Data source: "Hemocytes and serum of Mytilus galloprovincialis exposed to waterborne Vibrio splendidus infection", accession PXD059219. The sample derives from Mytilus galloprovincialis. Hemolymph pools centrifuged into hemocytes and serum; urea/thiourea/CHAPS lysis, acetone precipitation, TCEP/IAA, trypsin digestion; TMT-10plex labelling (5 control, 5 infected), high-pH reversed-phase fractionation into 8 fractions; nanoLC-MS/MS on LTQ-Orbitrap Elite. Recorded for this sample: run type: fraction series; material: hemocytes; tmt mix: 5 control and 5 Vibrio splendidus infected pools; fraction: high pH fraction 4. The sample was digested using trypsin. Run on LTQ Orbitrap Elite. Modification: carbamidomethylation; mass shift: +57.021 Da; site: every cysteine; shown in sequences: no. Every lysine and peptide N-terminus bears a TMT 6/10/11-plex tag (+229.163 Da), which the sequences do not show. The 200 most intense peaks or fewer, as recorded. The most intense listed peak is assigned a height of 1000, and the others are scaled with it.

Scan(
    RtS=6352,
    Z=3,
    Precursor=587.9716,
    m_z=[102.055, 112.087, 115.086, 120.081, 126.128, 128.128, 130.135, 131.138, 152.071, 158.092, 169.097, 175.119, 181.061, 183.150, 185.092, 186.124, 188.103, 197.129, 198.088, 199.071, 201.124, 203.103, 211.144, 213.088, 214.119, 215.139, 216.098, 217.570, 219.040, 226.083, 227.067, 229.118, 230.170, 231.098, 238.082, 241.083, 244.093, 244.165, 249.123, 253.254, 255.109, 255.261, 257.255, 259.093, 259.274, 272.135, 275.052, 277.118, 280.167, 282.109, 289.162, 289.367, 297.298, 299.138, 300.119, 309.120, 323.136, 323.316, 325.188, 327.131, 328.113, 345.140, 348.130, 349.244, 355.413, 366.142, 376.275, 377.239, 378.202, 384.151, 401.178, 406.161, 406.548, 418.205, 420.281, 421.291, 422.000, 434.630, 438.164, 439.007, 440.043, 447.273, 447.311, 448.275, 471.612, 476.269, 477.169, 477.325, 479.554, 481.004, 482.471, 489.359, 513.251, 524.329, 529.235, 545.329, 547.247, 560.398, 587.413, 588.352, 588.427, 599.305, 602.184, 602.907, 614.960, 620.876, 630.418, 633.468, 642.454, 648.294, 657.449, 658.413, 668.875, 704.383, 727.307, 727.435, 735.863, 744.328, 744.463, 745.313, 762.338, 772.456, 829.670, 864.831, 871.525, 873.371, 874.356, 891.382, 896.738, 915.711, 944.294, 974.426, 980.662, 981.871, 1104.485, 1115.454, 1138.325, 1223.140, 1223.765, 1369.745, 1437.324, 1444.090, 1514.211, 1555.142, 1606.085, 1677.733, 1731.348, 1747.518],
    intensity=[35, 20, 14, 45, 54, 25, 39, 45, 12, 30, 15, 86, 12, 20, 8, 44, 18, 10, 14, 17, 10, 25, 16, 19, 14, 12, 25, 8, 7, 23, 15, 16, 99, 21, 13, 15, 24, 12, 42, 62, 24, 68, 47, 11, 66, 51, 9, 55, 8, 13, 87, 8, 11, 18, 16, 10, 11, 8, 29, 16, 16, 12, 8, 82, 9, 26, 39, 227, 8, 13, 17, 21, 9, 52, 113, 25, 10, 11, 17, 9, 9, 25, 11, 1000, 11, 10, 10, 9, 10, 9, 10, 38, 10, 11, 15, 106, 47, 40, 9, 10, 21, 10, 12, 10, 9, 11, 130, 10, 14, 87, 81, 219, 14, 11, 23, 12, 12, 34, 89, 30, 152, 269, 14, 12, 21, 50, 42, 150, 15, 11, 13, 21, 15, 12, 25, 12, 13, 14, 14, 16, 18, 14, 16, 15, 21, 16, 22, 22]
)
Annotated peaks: 102.055 = E immonium; 112.087 = R-NH3 immonium; 120.081 = F immonium; 126.128 = reporter ion; 128.128 = reporter ion; 130.135 = reporter ion; 131.138 = reporter ion; 158.092 = y1-NH3; 169.097 = internal AP; 175.119 = y1; 183.150 = internal PI-CO; 186.124 = internal NV-CO; 188.103 = internal NT-CO; 198.088 = internal NT-H2O; 201.124 = internal VE-CO; 203.103 = internal TE-CO; 211.144 = internal PI; 213.088 = internal TE-H2O; 214.119 = internal NV; 216.098 = internal NT; 226.083 = internal EN-H2O; 229.118 = internal VE; 230.170 = whole tag; 231.098 = internal TE; 241.083 = internal EE-H2O; 244.093 = internal EN; 259.093 = internal EE; 272.135 = y2-NH3; 289.162 = y2; 325.188 = internal PIN; 327.131 = internal ENT-H2O; 345.140 = internal ENT; 349.244 = a1; 377.239 = b1; 401.178 = y3-NH3; 418.205 = y3; 420.281 = a2; 448.275 = b2; 529.235 = y4-H2O; 545.329 = b3; 547.247 = y4; 630.418 = a4; 648.294 = y5; 658.413 = b4; 744.328 = y6-H2O; 744.463 = a5; 745.313 = y6-NH3; 762.338 = y6; 772.456 = b5; 871.525 = b6; 873.371 = y7-H2O; 874.356 = y7-NH3; 891.382 = y7; 1104.485 = y9
Possible peptides:
1. FAPINVENTEENR | 99%
Chemical formula: C73[13C]4H121N20[15N]O26
Theoretical neutral mass: 1760.8896 Da
Precursor error: +1.9 ppm
Matched intensity: 71%
Measured neutral mass: 1760.893 Da
Residues whose order the peaks leave open: none